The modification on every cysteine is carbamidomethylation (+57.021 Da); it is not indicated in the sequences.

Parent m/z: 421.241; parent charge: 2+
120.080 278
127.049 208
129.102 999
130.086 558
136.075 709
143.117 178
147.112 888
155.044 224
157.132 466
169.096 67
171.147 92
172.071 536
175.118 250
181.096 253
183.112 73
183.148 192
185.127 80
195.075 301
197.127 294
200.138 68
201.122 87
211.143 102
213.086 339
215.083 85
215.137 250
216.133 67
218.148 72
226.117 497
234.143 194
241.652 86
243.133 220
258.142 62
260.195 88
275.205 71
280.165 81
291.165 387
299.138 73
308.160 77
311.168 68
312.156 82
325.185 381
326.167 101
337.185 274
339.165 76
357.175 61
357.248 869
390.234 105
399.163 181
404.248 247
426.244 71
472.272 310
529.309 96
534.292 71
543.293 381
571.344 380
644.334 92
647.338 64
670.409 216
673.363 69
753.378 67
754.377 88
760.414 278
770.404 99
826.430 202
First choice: NGVDVLPK
Posterior probability: 85%
Modified residues: none
Molecular formula: C37H64N10O12
Bond coverage: 4 of 7
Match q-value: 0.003
Precursor neutral mass: 840.467 Da
Stretches of unproven order: N1-G2, D4-V5, L6-P7
Identified fragments: y1-18 = 129.102, y1-17 = 130.086, y1 = 147.112, b2-17 = 155.044, b2 = 172.071, y3 = 357.248, y5 = 571.344, y6 = 670.409

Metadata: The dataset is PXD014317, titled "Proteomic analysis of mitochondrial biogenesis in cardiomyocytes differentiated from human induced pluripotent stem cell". The study's record names Homo sapiens and Mus musculus. The study asks which mitochondrial pathways and regulators change during differentiation and maturation of cardiomyocytes derived from human induced pluripotent stem cells. Mitochondria-enriched protein extracts from cardiomyocytes made from cardiac-fibroblast- or dermal-fibroblast-derived iPSC lines were profiled at several differentiation days (about 12 to 115), and neonatal and adult mouse hearts were profiled for comparison. The sample: material: iPSC-derived cardiomyocytes; time: day 40 of differentiation; extract: mitochondria-enriched protein extract. For digestion, trypsin was used. Source instrument: Q Exactive.